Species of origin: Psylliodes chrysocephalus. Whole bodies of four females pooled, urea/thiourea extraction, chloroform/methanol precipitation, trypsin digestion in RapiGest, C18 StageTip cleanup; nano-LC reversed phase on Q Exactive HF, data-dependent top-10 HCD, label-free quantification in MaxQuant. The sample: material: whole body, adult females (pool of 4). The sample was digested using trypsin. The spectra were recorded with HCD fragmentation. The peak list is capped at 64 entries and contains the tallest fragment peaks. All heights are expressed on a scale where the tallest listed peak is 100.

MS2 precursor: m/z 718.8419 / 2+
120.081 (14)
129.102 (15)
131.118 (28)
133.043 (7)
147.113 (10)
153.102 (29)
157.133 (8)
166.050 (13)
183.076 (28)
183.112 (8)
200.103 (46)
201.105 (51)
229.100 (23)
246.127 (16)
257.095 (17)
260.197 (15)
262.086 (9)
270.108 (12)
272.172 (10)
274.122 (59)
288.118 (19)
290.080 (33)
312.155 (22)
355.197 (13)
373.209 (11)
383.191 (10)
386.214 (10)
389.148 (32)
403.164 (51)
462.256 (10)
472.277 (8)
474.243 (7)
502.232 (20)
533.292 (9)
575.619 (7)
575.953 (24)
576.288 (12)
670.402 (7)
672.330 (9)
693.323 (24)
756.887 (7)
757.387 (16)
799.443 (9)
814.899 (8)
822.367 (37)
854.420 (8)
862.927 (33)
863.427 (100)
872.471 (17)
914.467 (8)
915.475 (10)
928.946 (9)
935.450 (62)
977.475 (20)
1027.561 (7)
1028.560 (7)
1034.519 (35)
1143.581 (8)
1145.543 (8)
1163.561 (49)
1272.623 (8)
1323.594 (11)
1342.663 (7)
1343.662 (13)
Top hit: IC(cam)EVLEC(cam)ASDLK, probability 99%
PTMs: carbamidomethylation on C2 and carbamidomethylation on C7
Calculated mass: 1435.6687 Da
Mass error: +0.4 ppm
Share of listed intensity explained: 38%
Backbone bonds with an ion: 10 of 11
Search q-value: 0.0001
Source protein: Uncharacterized protein (PSYICH_LOCUS1639, A0A9P0CLT3)
Species: Psylliodes chrysocephalus
Measured neutral mass: 1435.669 Da
Residues whose order the peaks leave open: S9-D10
Explained peaks:
m/z 147.11: y1
m/z 260.20: y2
m/z 462.26: y4
m/z 533.29: y5
m/z 693.32: y6
m/z 822.37: y7
m/z 935.45: y8
m/z 1034.52: y9
m/z 1163.56: y10
m/z 1323.59: y11
m/z 274.12: b2
m/z 403.16: b3
m/z 502.23: b4
m/z 129.10: y1-18
m/z 1145.54: y10-18
m/z 246.13: a2
m/z 389.15: internal-C(cam)EV
m/z 133.04: immonium C(cam)
Looks chimeric with: AQPMPDGLAEDIDEGKVNPR [z=3] - b2 200.10, y2 272.17, y3 386.21, y6 670.40, y7 799.44, y8 914.47, y12 1342.66